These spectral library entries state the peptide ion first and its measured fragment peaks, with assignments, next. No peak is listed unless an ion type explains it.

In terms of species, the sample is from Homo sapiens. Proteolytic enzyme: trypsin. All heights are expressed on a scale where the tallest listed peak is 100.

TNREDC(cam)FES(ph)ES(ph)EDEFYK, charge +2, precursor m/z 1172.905
586.288 6 y4
616.269 4 b5
701.311 4 y5
899.385 2 y7-H3PO4
923.373 2 b7
997.365 6 y7
1052.404 2 b8
1065.368 2 y15++
1090.838 5 b16-H2O++
1099.847 8 b16++
1121.428 4 b9-H3PO4
1123.921 100 p-H3PO4++
1163.896 12 p-H2O++
1164.377 4 p-NH3++
1422.456 4 y10
1661.554 4 b13-H3PO4
Estimated probability: 99%

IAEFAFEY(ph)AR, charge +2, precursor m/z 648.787
314.169 29 b3
489.185 29 y3
600.210 4 y4-H2O
765.293 100 y5
836.332 85 y6
983.400 62 y7
1095.428 10 y8-NH3
1112.456 16 y8
Estimated probability: 99%

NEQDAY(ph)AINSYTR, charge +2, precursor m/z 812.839
244.090 24 b2
276.163 43 y2
372.150 100 b3
470.156 23 b4-NH3
487.178 84 b4
526.255 21 y4
558.212 45 b5
640.299 42 y5
691.299 22 y11++
753.391 47 y6
755.825 25 y12++
801.236 21 b6
804.321 51 p-NH3++
824.424 93 y7
844.285 26 a7
872.287 33 b7
985.377 31 b8
1067.464 47 y8
1138.481 42 y9
1139.491 51 y9 isotope
1253.508 31 y10
Estimated probability: 99%